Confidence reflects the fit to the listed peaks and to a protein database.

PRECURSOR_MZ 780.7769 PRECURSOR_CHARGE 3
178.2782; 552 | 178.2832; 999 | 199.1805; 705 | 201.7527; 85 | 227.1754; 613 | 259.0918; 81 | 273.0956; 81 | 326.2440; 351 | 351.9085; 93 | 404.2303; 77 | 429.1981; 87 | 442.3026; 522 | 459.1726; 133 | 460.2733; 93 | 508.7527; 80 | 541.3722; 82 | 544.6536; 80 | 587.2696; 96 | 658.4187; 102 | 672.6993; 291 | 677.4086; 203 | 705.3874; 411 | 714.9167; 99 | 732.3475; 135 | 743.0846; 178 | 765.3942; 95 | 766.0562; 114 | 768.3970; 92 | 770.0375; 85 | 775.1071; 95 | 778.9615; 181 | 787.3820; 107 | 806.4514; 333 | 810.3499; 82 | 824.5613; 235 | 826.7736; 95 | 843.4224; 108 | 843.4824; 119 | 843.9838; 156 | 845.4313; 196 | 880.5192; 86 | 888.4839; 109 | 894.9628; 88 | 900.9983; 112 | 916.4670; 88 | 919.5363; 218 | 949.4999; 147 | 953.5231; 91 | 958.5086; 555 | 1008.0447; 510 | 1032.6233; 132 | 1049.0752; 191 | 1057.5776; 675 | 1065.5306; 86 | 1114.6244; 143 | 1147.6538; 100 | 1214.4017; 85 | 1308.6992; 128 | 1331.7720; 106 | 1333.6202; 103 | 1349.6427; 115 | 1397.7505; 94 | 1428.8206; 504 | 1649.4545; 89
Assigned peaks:
y5	677.4086
y6 +E	806.4514
y7 +L	919.5363
y7++	460.2733
y8 +I	1032.6233
y9 +D	1147.6538
y11 +IA	1331.7720
y12 +P	1428.8206
y12++	714.9167
y13++ +K	778.9615
y14++ +E	843.4824
y15++ +D	900.9983
y16++ +D	958.5086
y17++ +V	1008.0447
y18++ +V	1057.5776
y18+++	705.3874
y19+++ +L	743.0846
b2 +IL	227.1754
b3 +V	326.2440
b12	1308.6992
y16-H2O++	949.4999
a2	199.1805
prec-NH3+++	775.1071
int VVDD	429.1981
int VDDE	459.1726
y14++ iso1	843.9838
Best match: ILVVDDEKPIADILEFNLRK 0.99
Chemical formula: C107H178N26O32
Calculated mass: 2339.3100 Da
Backbone bonds with an ion: 14 of 19
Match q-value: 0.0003
Organism: Bacillus subtilis
Measured neutral mass: 2339.309 Da
Stretches of unproven order: I10-A11, F16-K20

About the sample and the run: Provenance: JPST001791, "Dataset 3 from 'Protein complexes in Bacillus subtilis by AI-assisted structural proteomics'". Species of origin: Bacillus subtilis subsp. subtilis str. 168. In-cell crosslinking mass spectrometry with the cleavable crosslinker DSSO was used to map protein-protein interactions in Bacillus subtilis. For this dataset the soluble proteome of crosslinked cells was separated by protein size exclusion chromatography into pools, each digested, with crosslinked peptides enriched and fractionated by cation exchange and peptide size exclusion chromatography before LC-MS; results were used to validate AlphaFold-Multimer models. Sample conditions: strain: 168; material: cells, soluble proteome; treatment: in-cell crosslinking with DSSO; extract: crosslinked peptides enriched by cation exchange and size exclusion chromatography. Peptides were produced with trypsin as the protease. Analysis was carried out on Orbitrap Fusion Lumos.